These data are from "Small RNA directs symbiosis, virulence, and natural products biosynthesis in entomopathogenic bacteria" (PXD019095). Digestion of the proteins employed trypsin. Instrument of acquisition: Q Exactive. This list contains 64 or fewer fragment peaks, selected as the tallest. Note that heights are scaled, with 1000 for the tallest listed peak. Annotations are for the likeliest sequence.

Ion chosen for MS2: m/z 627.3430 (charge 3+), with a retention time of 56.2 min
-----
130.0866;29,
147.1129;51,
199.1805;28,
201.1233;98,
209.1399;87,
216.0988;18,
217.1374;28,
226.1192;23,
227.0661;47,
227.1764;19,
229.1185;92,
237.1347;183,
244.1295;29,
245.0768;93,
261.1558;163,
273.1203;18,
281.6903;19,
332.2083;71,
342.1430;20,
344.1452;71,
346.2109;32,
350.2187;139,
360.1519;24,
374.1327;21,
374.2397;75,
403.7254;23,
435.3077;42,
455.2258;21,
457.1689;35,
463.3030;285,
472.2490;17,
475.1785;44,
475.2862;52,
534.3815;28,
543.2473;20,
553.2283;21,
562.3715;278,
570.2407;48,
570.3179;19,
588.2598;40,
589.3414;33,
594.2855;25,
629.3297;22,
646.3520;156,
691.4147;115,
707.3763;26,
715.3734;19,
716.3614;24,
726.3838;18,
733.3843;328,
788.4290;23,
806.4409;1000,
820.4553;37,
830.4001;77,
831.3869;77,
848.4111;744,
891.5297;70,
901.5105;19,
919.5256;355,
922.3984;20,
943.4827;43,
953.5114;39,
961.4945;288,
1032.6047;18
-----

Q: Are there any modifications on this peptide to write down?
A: No, nothing to report.

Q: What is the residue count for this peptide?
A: Length: 17 residues.

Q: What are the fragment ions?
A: 147.1129 y1 +K, 261.1558 y2 +N, 374.2397 y3 +L, 475.2862 y4 +T, 646.3520 y6 +GN, 733.3843 y7 +S, 848.4111 y8 +D, 961.4945 y9 +I, 237.1347 b2 +HV, 350.2187 b3 +L, 463.3030 b4 +I, 562.3715 b5 +V, 281.6903 b5++, 691.4147 b6 +E, 346.2109 b6++, 806.4409 b7 +D, 403.7254 b7++, 919.5256 b8 +I, 1032.6047 b9 +I, 130.0866 y1-NH3, 244.1295 y2-NH3, 629.3297 y6-NH3, 715.3734 y7-H2O, 716.3614 y7-NH3, 830.4001 y8-H2O, 831.3869 y8-NH3, 943.4827 y9-H2O, 472.2490 y9-H2O++, 332.2083 b3-H2O, 788.4290 b7-H2O, 901.5105 b8-H2O, 209.1399 a2, 435.3077 a4, 534.3815 a5, 891.5297 a8, 199.1805 internal LI-CO, 201.1233 internal VE-CO, 216.0988 internal NT, 227.0661 internal ED-H2O, 227.1764 internal LI, 229.1185 internal VE, 245.0768 internal ED, 273.1203 internal GNT, 344.1452 internal VED, 360.1519 internal SGNT, 374.1327 internal DSGN

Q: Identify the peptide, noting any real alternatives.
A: HVLIVEDIIDSGNTLNK (almost certain, 99%)